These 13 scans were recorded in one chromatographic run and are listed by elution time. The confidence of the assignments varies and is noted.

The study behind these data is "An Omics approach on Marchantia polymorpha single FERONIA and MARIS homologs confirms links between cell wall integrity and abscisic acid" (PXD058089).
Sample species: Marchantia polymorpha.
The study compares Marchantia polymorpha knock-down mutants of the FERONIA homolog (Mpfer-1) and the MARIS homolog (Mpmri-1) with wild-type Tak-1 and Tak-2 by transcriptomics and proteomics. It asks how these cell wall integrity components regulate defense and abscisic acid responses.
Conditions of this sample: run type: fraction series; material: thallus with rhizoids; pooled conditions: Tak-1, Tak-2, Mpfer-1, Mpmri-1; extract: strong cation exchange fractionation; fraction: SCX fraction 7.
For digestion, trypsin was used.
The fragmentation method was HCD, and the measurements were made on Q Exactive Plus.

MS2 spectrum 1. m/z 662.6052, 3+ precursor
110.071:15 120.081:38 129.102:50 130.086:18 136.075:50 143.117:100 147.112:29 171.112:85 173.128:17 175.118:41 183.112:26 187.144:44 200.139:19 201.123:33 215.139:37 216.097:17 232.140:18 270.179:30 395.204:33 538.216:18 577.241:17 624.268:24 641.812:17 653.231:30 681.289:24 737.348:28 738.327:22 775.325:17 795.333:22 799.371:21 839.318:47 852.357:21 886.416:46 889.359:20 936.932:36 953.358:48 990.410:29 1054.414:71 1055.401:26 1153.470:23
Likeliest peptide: GGGSYGFGSGYGSGGGGGGDYGR (fairly confident, 90%)
PTMs: none; Calculated mass: 1984.7936 Da; Share of listed intensity explained: 25%
Explained peaks:
110.071 15 ?
120.081 38 immonium F
129.102 50 ?
130.086 18 ?
136.075 50 immonium Y
143.117 100 ?
147.112 29 ?
171.112 85 ?
173.128 17 ?
175.118 41 y1
183.112 26 ?
187.144 44 ?
200.139 19 ?
201.123 33 ?
215.139 37 ?
216.097 17 ?
232.140 18 y2
270.179 30 ?
395.204 33 y3
538.216 18 ?
577.241 17 ?
624.268 24 y6
641.812 17 ?
653.231 30 ?
681.289 24 y7
737.348 28 ?
738.327 22 y8
775.325 17 ?
795.333 22 y9
799.371 21 ?
839.318 47 ?
852.357 21 y10
886.416 46 ?
889.359 20 ?
936.932 36 ?
953.358 48 ?
990.410 29 b11
1054.414 71 ?
1055.401 26 ?
1153.470 23 ?

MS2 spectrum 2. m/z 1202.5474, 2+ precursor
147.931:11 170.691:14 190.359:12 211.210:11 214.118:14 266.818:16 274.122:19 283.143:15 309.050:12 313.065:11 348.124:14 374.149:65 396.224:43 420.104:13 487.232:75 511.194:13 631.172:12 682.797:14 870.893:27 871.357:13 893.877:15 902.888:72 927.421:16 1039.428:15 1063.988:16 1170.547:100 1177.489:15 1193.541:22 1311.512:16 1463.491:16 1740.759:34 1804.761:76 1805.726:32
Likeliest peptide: NVC(+57.02)IIPTSAHGTNPASAAMC(+57.02)GM(+15.99)K (leaning, 80%) / NVC(+57.02)IIPTSAHGTNPASAAM(+15.99)C(+57.02)GMK (doubtful, 10%)
The site of the modification is ambiguous.
Source protein: Glycine cleavage system P protein (AXG93_1062s1130, A0A176W5Y8)
Explained peaks for the first candidate:
147.931 11 ?
170.691 14 ?
190.359 12 ?
211.210 11 ?
214.118 14 b2
266.818 16 ?
274.122 19 internal-C(+57.02)I
283.143 15 ?
309.050 12 ?
313.065 11 ?
348.124 14 ?
374.149 65 b3
396.224 43 ?
420.104 13 ?
487.232 75 b4
511.194 13 y4
631.172 12 ?
682.797 14 ?
870.893 27 y18-CH4SO(2+)
871.357 13 y8
893.877 15 y18-H2O(2+)
902.888 72 y18(2+)
927.421 16 ?
1039.428 15 y10
1063.988 16 ?
1170.547 100 p-CH4SO(2+)
1177.489 15 ?
1193.541 22 p-H2O(2+)
1311.512 16 ?
1463.491 16 ?
1740.759 34 ?
1804.761 76 y18
1805.726 32 ?

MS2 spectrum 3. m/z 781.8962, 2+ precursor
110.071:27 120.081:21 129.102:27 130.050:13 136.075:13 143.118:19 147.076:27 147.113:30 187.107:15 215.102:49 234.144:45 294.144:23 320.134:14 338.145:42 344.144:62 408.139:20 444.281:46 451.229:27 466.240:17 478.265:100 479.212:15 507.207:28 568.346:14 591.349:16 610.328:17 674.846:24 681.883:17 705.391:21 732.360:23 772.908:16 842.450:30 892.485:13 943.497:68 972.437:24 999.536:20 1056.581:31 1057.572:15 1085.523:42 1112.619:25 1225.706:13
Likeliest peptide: VDEYITHNLPFSK (confident, 99%)
PTMs: none; Calculated mass: 1561.7777 Da; Share of listed intensity explained: 69%
Explained peaks:
110.071 27 immonium H
120.081 21 immonium F
129.102 27 y1-H2O
130.050 13 ?
136.075 13 immonium Y
143.118 19 ?
147.076 27 ?
147.113 30 y1
187.107 15 a2
215.102 49 b2
234.144 45 y2
294.144 23 ?
320.134 14 ?
338.145 42 ?
344.144 62 b3
408.139 20 internal-DEY
444.281 46 ?
451.229 27 ?
466.240 17 internal-ITHN
478.265 100 y4
479.212 15 a4
507.207 28 b4
568.346 14 ?
591.349 16 y5
610.328 17 y10(2+)
674.846 24 y11(2+)
681.883 17 ?
705.391 21 y6
732.360 23 y12(2+)
772.908 16 ?
842.450 30 y7
892.485 13 ?
943.497 68 y8
972.437 24 b8
999.536 20 ?
1056.581 31 y9
1057.572 15 ?
1085.523 42 b9
1112.619 25 ?
1225.706 13 ?
Probable co-eluting peptide: EAHLLTDPIEPSLK (2+, m/z 781.92): 338.145 -> b3 | 444.281 -> y4 | 451.229 -> b4 | 999.536 -> y9 | 1112.619 -> y10 | 1225.706 -> y11

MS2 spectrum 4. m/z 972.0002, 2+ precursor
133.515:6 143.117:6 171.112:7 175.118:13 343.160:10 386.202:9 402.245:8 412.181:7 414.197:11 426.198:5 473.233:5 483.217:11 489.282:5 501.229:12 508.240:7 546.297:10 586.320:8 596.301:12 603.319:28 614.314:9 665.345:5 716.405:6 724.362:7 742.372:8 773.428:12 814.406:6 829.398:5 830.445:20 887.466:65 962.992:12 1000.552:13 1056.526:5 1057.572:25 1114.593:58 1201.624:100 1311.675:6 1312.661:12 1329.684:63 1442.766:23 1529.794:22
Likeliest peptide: GLGDASLQSGGLGGGLGGSGGLR (confident, 99%)
PTMs: none; Calculated mass: 1941.9868 Da; Share of listed intensity explained: 95%; Source protein: Uncharacterized protein (AXG93_3903s1030, A0A176VSN3)
Explained peaks:
133.515 6 ?
143.117 6 a2
171.112 7 b2
175.118 13 y1
343.160 10 b4
386.202 9 a5
402.245 8 y4
412.181 7 ?
414.197 11 b5
426.198 5 ?
473.233 5 a6
483.217 11 b6-H2O
489.282 5 y5
501.229 12 b6
508.240 7 ?
546.297 10 y6
586.320 8 a7
596.301 12 b7-H2O
603.319 28 y7
614.314 9 b7
665.345 5 y16(2+)
716.405 6 y8
724.362 7 b8-H2O
742.372 8 b8
773.428 12 y9
814.406 6 ?
829.398 5 b9
830.445 20 y10
887.466 65 y11
962.992 12 p-H2O(2+)
1000.552 13 y12
1056.526 5 b12
1057.572 25 y13
1114.593 58 y14
1201.624 100 y15
1311.675 6 y16-H2O
1312.661 12 y16-NH3
1329.684 63 y16
1442.766 23 y17
1529.794 22 y18

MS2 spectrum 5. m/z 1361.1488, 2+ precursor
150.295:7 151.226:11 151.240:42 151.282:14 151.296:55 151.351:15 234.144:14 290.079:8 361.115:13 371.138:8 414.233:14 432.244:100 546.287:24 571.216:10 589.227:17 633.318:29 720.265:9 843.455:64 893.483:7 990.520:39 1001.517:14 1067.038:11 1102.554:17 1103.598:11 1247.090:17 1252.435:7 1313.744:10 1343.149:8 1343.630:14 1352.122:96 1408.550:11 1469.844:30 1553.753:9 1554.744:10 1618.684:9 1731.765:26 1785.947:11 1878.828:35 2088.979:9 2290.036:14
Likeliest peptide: EVC(+57.02)EAMSESNDRPIIFPLSNPTSK (confident, 99%)
PTMs: carbamidomethylation on C3; Calculated mass: 2720.2786 Da; Share of listed intensity explained: 68%
Explained peaks:
150.295 7 ?
151.226 11 ?
151.240 42 ?
151.282 14 ?
151.296 55 ?
151.351 15 ?
234.144 14 y2
290.079 8 internal-C(+57.02)E
361.115 13 internal-C(+57.02)EA
371.138 8 b3-H2O
414.233 14 y4-H2O
432.244 100 y4
546.287 24 y5
571.216 10 b5-H2O
589.227 17 b5
633.318 29 y6
720.265 9 b6
843.455 64 y8
893.483 7 y16(2+)
990.520 39 y9
1001.517 14 y18(2+)
1067.038 11 y19(2+)
1102.554 17 y20(2+)
1103.598 11 y10
1247.090 17 y22(2+)
1252.435 7 b11
1313.744 10 y12
1343.149 8 ?
1343.630 14 ?
1352.122 96 ?
1408.550 11 b12
1469.844 30 y13
1553.753 9 ?
1554.744 10 ?
1618.684 9 b14
1731.765 26 b15
1785.947 11 y16
1878.828 35 b16
2088.979 9 b18
2290.036 14 b20

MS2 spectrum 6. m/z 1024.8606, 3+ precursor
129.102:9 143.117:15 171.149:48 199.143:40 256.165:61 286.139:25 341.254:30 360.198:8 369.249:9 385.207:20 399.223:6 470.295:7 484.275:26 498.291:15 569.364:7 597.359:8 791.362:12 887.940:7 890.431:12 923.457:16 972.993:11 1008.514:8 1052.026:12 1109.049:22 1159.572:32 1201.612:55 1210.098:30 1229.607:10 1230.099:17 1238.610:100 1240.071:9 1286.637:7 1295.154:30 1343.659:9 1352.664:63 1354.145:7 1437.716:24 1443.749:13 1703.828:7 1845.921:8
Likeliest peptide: VVGIDLGTTNSAVAAMEGGKPTIVTNSEGQR (confident, 99%)
PTMs: none; Calculated mass: 3071.5557 Da; Share of listed intensity explained: 93%; Source protein: Uncharacterized protein (AXG93_1409s1230, A0A176WKT2)
Explained peaks:
129.102 9 ?
143.117 15 ?
171.149 48 a2
199.143 40 b2
256.165 61 b3
286.139 25 internal-GID
341.254 30 a4
360.198 8 y3
369.249 9 b4
385.207 20 internal-VGID
399.223 6 internal-GIDL
470.295 7 ?
484.275 26 b5
498.291 15 ?
569.364 7 a6
597.359 8 b6
791.362 12 y7
887.940 7 y17(2+)
890.431 12 y8
923.457 16 y18(2+)
972.993 11 y19(2+)
1008.514 8 y20(2+)
1052.026 12 y21(2+)
1109.049 22 y22(2+)
1159.572 32 y23(2+)
1201.612 55 y11
1210.098 30 y24(2+)
1229.607 10 y25-H2O(2+)
1230.099 17 y25-NH3(2+)
1238.610 100 y25(2+)
1240.071 9 ?
1286.637 7 y26-NH3(2+)
1295.154 30 y26(2+)
1343.659 9 y27-H2O(2+)
1352.664 63 y27(2+)
1354.145 7 ?
1437.716 24 y29(2+)
1443.749 13 y14
1703.828 7 y16
1845.921 8 y18

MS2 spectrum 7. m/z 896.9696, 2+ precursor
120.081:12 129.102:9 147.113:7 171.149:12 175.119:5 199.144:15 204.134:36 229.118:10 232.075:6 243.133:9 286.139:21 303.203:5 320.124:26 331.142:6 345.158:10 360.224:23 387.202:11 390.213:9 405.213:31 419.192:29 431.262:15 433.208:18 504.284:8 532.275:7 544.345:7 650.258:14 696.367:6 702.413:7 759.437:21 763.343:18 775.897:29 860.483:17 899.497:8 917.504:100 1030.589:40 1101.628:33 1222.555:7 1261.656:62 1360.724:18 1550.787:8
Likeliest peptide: IDGFVC(+57.02)AIGTGGTLAGVGK (confident, 99%)
PTMs: carbamidomethylation on C6; Calculated mass: 1791.9189 Da; Share of listed intensity explained: 83%
Explained peaks:
120.081 12 immonium F
129.102 9 y1-H2O
147.113 7 y1
171.149 12 ?
175.119 5 ?
199.144 15 ?
204.134 36 y2
229.118 10 b2
232.075 6 internal-C(+57.02)A
243.133 9 ?
286.139 21 b3
303.203 5 y3
320.124 26 internal-DGF
331.142 6 internal-VC(+57.02)A
345.158 10 internal-C(+57.02)AI
360.224 23 y4
387.202 11 ?
390.213 9 ?
405.213 31 a4
419.192 29 internal-DGFV
431.262 15 y5
433.208 18 b4
504.284 8 a5
532.275 7 b5
544.345 7 y6
650.258 14 ?
696.367 6 ?
702.413 7 y8
759.437 21 y9
763.343 18 b7
775.897 29 ?
860.483 17 y10
899.497 8 y11-H2O
917.504 100 y11
1030.589 40 y12
1101.628 33 y13
1222.555 7 ?
1261.656 62 y14
1360.724 18 y15
1550.787 8 ?

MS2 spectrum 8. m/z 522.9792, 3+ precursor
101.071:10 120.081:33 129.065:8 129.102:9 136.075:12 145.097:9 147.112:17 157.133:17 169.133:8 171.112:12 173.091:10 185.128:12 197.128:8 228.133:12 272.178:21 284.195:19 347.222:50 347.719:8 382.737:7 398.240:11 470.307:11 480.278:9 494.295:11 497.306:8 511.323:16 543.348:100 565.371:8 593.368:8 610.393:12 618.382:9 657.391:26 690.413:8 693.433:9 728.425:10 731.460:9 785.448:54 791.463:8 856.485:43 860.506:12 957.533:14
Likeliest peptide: LGLLNVTAGANPVSIK (confident, 99%)
PTMs: none; Calculated mass: 1565.9141 Da; Share of listed intensity explained: 67%; Source protein: RuBisCO large subunit-binding protein subunit alpha, chloroplastic (AXG93_509s1240, A0A176WBB0)
Explained peaks:
101.071 10 internal-AG-CO
120.081 33 ?
129.065 8 internal-AG
129.102 9 y1-H2O
136.075 12 ?
145.097 9 internal-TA-CO
147.112 17 y1
157.133 17 ?
169.133 8 internal-PV-CO
171.112 12 b2
173.091 10 internal-TA
185.128 12 ?
197.128 8 internal-PV
228.133 12 internal-LN
272.178 21 y5(2+)
284.195 19 b3
347.222 50 ?
347.719 8 ?
382.737 7 ?
398.240 11 internal-GLLN
470.307 11 ?
480.278 9 ?
494.295 11 b5-NH3
497.306 8 ?
511.323 16 b5
543.348 100 y5
565.371 8 ?
593.368 8 b6-NH3
610.393 12 b6
618.382 9 ?
657.391 26 y6
690.413 8 ?
693.433 9 b7-H2O
728.425 10 y7
731.460 9 ?
785.448 54 y8
791.463 8 ?
856.485 43 y9
860.506 12 ?
957.533 14 y10

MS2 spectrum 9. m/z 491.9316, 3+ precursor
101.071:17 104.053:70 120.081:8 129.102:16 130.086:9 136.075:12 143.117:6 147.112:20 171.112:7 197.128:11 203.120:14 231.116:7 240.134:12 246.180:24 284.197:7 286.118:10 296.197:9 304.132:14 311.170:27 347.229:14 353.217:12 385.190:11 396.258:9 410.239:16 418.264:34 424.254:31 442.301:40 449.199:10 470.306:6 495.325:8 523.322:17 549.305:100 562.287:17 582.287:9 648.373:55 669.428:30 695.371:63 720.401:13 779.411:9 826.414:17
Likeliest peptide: LPAAAVGDMVMATVK (confident, 99%)
PTMs: none; Calculated mass: 1472.7731 Da; Share of listed intensity explained: 74%
Explained peaks:
101.071 17 ?
104.053 70 immonium M
120.081 8 ?
129.102 16 y1-H2O
130.086 9 y1-NH3
136.075 12 ?
143.117 6 internal-AV-CO
147.112 20 y1
171.112 7 internal-AV
197.128 11 ?
203.120 14 internal-MV-CO
231.116 7 internal-MV
240.134 12 internal-PAA
246.180 24 y2
284.197 7 ?
286.118 10 ?
296.197 9 ?
304.132 14 internal-MAT
311.170 27 internal-PAAA
347.229 14 y3
353.217 12 b4
385.190 11 ?
396.258 9 a5
410.239 16 internal-PAAAV
418.264 34 y4
424.254 31 b5
442.301 40 ?
449.199 10 ?
470.306 6 ?
495.325 8 a6
523.322 17 b6
549.305 100 y5
562.287 17 ?
582.287 9 ?
648.373 55 y6
669.428 30 ?
695.371 63 b8
720.401 13 ?
779.411 9 y7
826.414 17 b9

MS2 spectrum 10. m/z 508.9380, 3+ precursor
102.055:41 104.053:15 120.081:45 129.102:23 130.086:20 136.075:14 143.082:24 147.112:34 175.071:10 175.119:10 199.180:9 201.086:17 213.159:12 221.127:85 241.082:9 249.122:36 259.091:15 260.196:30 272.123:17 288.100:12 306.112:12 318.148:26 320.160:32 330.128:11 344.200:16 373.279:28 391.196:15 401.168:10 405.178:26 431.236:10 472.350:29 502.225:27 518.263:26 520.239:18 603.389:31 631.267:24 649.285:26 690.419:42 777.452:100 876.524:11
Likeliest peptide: TFAAEEVSSMVLIK (confident, 99%)
PTMs: none; Calculated mass: 1523.7905 Da; Share of listed intensity explained: 93%; Source protein: Uncharacterized protein (AXG93_3506s1130, A0A176VKF2)
Explained peaks:
102.055 41 immonium E
104.053 15 immonium M
120.081 45 immonium F
129.102 23 y1-H2O
130.086 20 y1-NH3
136.075 14 ?
143.082 24 internal-AA
147.112 34 y1
175.071 10 internal-SS
175.119 10 ?
199.180 9 ?
201.086 17 internal-AE
213.159 12 internal-VL
221.127 85 a2
241.082 9 internal-EE-H2O
249.122 36 b2
259.091 15 internal-EE
260.196 30 y2
272.123 17 internal-AAE
288.100 12 internal-SSM-H2O
306.112 12 internal-SSM
318.148 26 internal-SMV
320.160 32 b3
330.128 11 internal-AEE
344.200 16 internal-MVL
373.279 28 y3
391.196 15 b4
401.168 10 internal-AAEE
405.178 26 internal-VSSM
431.236 10 ?
472.350 29 y4
502.225 27 b5-H2O
518.263 26 ?
520.239 18 b5
603.389 31 y5
631.267 24 b6-H2O
649.285 26 b6
690.419 42 y6
777.452 100 y7
876.524 11 y8

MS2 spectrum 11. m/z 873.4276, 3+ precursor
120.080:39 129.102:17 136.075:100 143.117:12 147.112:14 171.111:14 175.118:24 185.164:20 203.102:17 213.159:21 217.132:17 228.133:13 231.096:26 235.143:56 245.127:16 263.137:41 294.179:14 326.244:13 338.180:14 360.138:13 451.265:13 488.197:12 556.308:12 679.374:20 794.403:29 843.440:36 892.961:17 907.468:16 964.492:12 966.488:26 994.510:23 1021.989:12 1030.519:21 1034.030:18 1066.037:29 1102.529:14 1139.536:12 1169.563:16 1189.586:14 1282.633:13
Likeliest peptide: TEEQAQM(+15.99)VAELAIALRDEAADAEK (fairly confident, 90%)
PTMs: oxidation on M7; Calculated mass: 2617.2541 Da; Share of listed intensity explained: 30%; Source protein: RCK N-terminal domain-containing protein (MARPO_0055s0072, A0A2R6WVD4)
Explained peaks:
120.080 39 ?
129.102 17 y1-H2O
136.075 100 ?
143.117 12 ?
147.112 14 y1
171.111 14 ?
175.118 24 ?
185.164 20 ?
203.102 17 a2
213.159 21 ?
217.132 17 ?
228.133 13 ?
231.096 26 b2
235.143 56 ?
245.127 16 ?
263.137 41 ?
294.179 14 ?
326.244 13 ?
338.180 14 ?
360.138 13 b3
451.265 13 ?
488.197 12 b4
556.308 12 ?
679.374 20 ?
794.403 29 ?
843.440 36 y16(2+)
892.961 17 y17(2+)
907.468 16 ?
964.492 12 ?
966.488 26 y18(2+)
994.510 23 ?
1021.989 12 y19-NH3(2+)
1030.519 21 y19(2+)
1034.030 18 y20-CH4SO(2+)
1066.037 29 y20(2+)
1102.529 14 ?
1139.536 12 ?
1169.563 16 ?
1189.586 14 ?
1282.633 13 ?

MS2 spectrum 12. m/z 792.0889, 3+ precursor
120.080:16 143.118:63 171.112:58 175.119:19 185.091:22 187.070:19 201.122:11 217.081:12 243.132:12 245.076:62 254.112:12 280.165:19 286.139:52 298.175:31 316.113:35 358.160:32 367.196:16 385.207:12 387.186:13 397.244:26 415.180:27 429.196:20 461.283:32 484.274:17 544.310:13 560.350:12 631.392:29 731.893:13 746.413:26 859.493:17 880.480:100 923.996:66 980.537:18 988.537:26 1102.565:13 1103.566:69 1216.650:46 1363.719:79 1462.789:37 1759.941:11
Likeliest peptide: VADELSPSIVFIDEIDAVGTKR (confident, 99%)
PTMs: none; Calculated mass: 2373.2428 Da; Share of listed intensity explained: 96%; Source protein: AAA+ ATPase domain-containing protein (AXG93_1952s1040, A0A176WL91)
Explained peaks:
120.080 16 immonium F
143.118 63 a2
171.112 58 b2
175.119 19 y1
185.091 22 internal-SP
187.070 19 internal-AD
201.122 11 internal-LS
217.081 12 internal-DE-CO
243.132 12 internal-EL
245.076 62 internal-DE
254.112 12 ?
280.165 19 internal-LSP-H2O
286.139 52 b3
298.175 31 internal-LSP
316.113 35 internal-ADE
358.160 32 internal-DEL
367.196 16 ?
385.207 12 internal-LSPS
387.186 13 a4
397.244 26 internal-PSIV
415.180 27 b4
429.196 20 internal-ADEL
461.283 32 y4
484.274 17 ?
544.310 13 internal-PSIVF
560.350 12 y5
631.392 29 y6
731.893 13 y13(2+)
746.413 26 y7
859.493 17 y8
880.480 100 y16(2+)
923.996 66 y17(2+)
980.537 18 y18(2+)
988.537 26 y9
1102.565 13 y20(2+)
1103.566 69 y10
1216.650 46 y11
1363.719 79 y12
1462.789 37 y13
1759.941 11 y16

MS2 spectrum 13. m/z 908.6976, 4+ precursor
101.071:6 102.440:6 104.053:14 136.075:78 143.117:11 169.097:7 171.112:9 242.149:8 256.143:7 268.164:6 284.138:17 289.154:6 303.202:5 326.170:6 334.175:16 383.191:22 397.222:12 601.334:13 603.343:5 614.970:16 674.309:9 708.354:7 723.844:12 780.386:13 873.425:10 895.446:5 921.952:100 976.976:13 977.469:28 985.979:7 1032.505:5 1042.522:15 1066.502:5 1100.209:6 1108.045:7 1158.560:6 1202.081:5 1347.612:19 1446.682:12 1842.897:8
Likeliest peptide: GIYPAVDPLDSTSTMLQPWIVGEEHYETAQGVK (confident, 99%)
PTMs: none; Calculated mass: 3630.7552 Da; Share of listed intensity explained: 95%; Source protein: ATP synthase subunit beta, chloroplastic (atpB, P06284)
Explained peaks:
101.071 6 immonium Q
102.440 6 ?
104.053 14 immonium M
136.075 78 immonium Y
143.117 11 a2
169.097 7 internal-PA
171.112 9 b2
242.149 8 internal-LQ
256.143 7 internal-PW-CO
268.164 6 internal-PAV
284.138 17 internal-PW
289.154 6 ?
303.202 5 y3
326.170 6 internal-DPL
334.175 16 b3
383.191 22 internal-PAVD
397.222 12 internal-PWI
601.334 13 b6
603.343 5 y6
614.970 16 y16(3+)
674.309 9 y12(2+)
708.354 7 ?
723.844 12 y13(2+)
780.386 13 y14(2+)
873.425 10 y15(2+)
895.446 5 y8
921.952 100 y16(2+)
976.976 13 y17-H2O(2+)
977.469 28 y17-NH3(2+)
985.979 7 y17(2+)
1032.505 5 y9
1042.522 15 y18(2+)
1066.502 5 ?
1100.209 6 ?
1108.045 7 y19(2+)
1158.560 6 y20(2+)
1202.081 5 y21(2+)
1347.612 19 y12
1446.682 12 y13
1842.897 8 y16